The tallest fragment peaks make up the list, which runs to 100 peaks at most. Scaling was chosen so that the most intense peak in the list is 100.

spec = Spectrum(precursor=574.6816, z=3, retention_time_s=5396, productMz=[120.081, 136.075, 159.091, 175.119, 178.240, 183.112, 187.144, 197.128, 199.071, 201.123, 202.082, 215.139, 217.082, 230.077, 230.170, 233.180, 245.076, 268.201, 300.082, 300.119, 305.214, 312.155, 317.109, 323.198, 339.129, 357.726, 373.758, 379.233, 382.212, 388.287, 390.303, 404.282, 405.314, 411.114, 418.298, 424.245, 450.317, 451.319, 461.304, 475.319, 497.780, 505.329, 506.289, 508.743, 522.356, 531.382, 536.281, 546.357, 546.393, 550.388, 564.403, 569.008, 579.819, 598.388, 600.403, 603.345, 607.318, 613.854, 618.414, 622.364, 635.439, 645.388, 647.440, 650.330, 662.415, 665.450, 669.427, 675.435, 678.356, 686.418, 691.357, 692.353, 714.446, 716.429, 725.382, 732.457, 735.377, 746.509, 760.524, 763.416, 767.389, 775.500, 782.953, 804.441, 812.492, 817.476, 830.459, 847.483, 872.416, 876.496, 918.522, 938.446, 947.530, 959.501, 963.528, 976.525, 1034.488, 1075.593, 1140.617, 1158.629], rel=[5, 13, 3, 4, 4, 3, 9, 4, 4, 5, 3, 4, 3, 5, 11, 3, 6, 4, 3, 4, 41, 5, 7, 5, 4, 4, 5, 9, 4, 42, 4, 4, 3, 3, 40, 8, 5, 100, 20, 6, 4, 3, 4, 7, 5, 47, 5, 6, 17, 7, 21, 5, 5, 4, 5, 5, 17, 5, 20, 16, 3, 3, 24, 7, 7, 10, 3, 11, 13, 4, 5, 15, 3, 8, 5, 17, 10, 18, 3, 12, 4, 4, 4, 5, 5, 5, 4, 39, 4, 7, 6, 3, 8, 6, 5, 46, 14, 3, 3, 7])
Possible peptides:
- [+304.2071]-LLSNDEVT[-18.0106]IK[+304.2071], probability 90%
Mods: a TMTpro tag on the N-terminus, dehydration on T8 and a TMTpro tag on K10; Elemental formula: C65[13C]14H134N14[15N]4O23; Theoretical neutral mass: 1721.0220 Da; Intensity explained: 52%; Bonds covered: 9 of 9; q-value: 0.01; Protein match: Protein TFG (TFG, Q92734); Taxon: Homo sapiens; Neutral mass: 1721.023 Da; Residues whose order the peaks leave open: none
Labelled peaks: 183.112 is int VT[-18.0106] | 197.128 is int T[-18.0106]I | 201.123 is int LS | 202.082 is int SN | 217.082 is int DE-CO | 230.077 is int ND | 245.076 is int DE | 305.214 is tag ion | 312.155 is int EVT[-18.0106] | 317.109 is int SND | 373.758 is y4²⁺ | 390.303 is a1 | 418.298 is b1 | 451.319 is y1 | 531.382 is b2 | 546.393 is y2-H2O | 564.403 is y2 | 569.008 is precursor-NH3³⁺ | 600.403 is b3-H2O | 618.414 is b3 | 647.440 is y3 | 714.446 is b4-H2O | 732.457 is b4 | 746.509 is y4 | 830.459 is b5-NH3 | 847.483 is b5 | 959.501 is b6-NH3 | 976.525 is b6 | 1075.593 is b7 | 1140.617 is b8-H2O | 1158.629 is b8

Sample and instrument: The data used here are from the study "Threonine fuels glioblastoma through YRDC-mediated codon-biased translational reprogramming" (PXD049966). Biological source: Homo sapiens. Sample details: strain: GSC456; material: glioblastoma stem cells; health: glioblastoma; fraction: 04. Enzymatic digestion was performed using trypsin. MS/MS on Orbitrap Fusion Lumos, fragmentation by HCD.